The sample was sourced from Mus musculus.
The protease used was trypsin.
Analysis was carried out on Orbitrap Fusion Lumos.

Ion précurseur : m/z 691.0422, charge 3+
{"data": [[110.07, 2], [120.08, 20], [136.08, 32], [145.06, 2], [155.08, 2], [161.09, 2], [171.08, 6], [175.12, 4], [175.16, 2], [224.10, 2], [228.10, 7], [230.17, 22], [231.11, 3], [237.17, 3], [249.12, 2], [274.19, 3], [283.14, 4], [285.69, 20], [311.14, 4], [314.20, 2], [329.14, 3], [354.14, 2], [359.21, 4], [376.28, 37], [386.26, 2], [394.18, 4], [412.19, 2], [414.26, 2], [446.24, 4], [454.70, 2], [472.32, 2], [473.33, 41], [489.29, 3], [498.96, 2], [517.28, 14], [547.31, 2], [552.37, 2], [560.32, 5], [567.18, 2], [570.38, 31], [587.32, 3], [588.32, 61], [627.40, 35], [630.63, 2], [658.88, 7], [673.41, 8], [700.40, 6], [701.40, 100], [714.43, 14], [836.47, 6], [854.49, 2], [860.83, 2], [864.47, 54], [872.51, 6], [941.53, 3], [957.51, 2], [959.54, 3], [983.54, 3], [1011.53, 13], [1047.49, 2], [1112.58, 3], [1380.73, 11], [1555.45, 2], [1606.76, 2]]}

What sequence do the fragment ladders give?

Precursor m/z 691.0422 at 3+ works out to 2070.105 Da neutral mass.

y series, C-terminal residue first, counted from water plus a proton (19.018):
y1 376.28: +357.26 = K(+229.16)
y2 473.33: +97.05 = P
y3 570.38: +97.05 = P
y4 627.40: +57.02 = G
y5 714.43: +87.03 = S
y7 872.51: +158.08 = maybe A + S, or G + T; order not shown
y8 959.54: +87.03 = S
From the final y ion to the whole peptide (MH+): 1111.57 = residues not identified by this step

b ions, from the N-terminus, starting at a proton (1.007):
b1 359.21: +358.20 = E with the terminal +229.16
b2 446.24: +87.03 = S
b3 517.28: +71.04 = A
b4 588.32: +71.04 = A
b5 701.40: +113.08 = L/I
b6 864.47: +163.07 = Y
b7 1011.53: +147.06 = F
b8 1112.58: +101.05 = T

So far the sequence reads (tmt)-ESAALYFTS{158.08}SGPPK(tmt), with masses in place of the unread parts. L = Leu or Ile.

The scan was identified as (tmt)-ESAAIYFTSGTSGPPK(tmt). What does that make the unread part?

Gap 158.08 -> GT (158.069)
Calculated mass 2070.104 Da; observed 2070.105 Da.

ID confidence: 99%
Marked peaks: 376.28: y1 +K(tmt) | 473.33: y2 +P | 237.17: y2^2 | 570.38: y3 +P | 285.69: y3^2 | 627.40: y4 +G | 314.20: y4^2 | 714.43: y5 +S | 872.51: y7 +GT | 959.54: y8 +S | 359.21: b1 +(tmt)-E | 446.24: b2 +S | 517.28: b3 +A | 588.32: b4 +A | 701.40: b5 +I | 864.47: b6 +Y | 1011.53: b7 +F | 1112.58: b8 +T | 552.37: y3-18 | 854.49: y7-18 | 941.53: y8-18 | 489.29: a3 | 560.32: a4 | 673.41: a5 | 836.47: a6 | 983.54: a7 | 145.06: SG internal | 155.08: GP internal | 231.11: FT-18 internal | 249.12: FT internal | 283.14: YF-28 internal | 311.14: YF internal | 394.18: YFT-18 internal | 412.19: YFT internal | 120.08: imm(F) | 136.08: imm(Y) | 230.17: cleaved tag